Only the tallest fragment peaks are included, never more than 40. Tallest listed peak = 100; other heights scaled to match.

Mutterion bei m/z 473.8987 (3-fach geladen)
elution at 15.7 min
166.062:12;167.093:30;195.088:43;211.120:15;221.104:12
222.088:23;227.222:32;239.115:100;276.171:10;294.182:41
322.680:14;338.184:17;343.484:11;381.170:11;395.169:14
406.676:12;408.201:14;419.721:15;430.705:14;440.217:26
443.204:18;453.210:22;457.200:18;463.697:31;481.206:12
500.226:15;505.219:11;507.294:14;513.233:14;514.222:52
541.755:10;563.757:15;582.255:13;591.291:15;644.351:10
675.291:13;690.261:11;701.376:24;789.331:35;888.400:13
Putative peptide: THVDEHGHNVFK (confident, 99%)
PTMs: none
Elemental formula: C62H90N20O19
Calculated monoisotopic mass: 1418.6691 Da
Precursor error: +3.6 ppm
Matched intensity: 67%
Bond coverage: 10 of 11
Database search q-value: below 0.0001
Species: Danio rerio
Neutral mass: 1418.674 Da
Order not shown by the fragments: F11-K12
Peak assignments:
| m/z | ion |
|---|---|
| 167.093 | int HG-CO |
| 195.088 | int HG |
| 211.120 | a2 |
| 221.104 | b2-H2O |
| 239.115 | b2 |
| 276.171 | y2-H2O |
| 294.182 | y2 |
| 322.680 | y5^2+ |
| 338.184 | b3 |
| 408.201 | int GHNV |
| 419.721 | y7^2+ |
| 440.217 | y11^3+ |
| 453.210 | b4 |
| 457.200 | b8^2+ |
| 481.206 | int HVDE |
| 505.219 | b9-H2O^2+ |
| 507.294 | y4 |
| 514.222 | b9^2+ |
| 541.755 | y9^2+ |
| 563.757 | b10^2+ |
| 582.255 | b5 |
| 591.291 | y10^2+ |
| 644.351 | y5 |
| 701.376 | y6 |

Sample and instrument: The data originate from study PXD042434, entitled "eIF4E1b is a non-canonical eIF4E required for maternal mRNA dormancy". The sample derives from Danio rerio. Peptides were produced with trypsin as the protease. For these spectra the fragmentation method was HCD.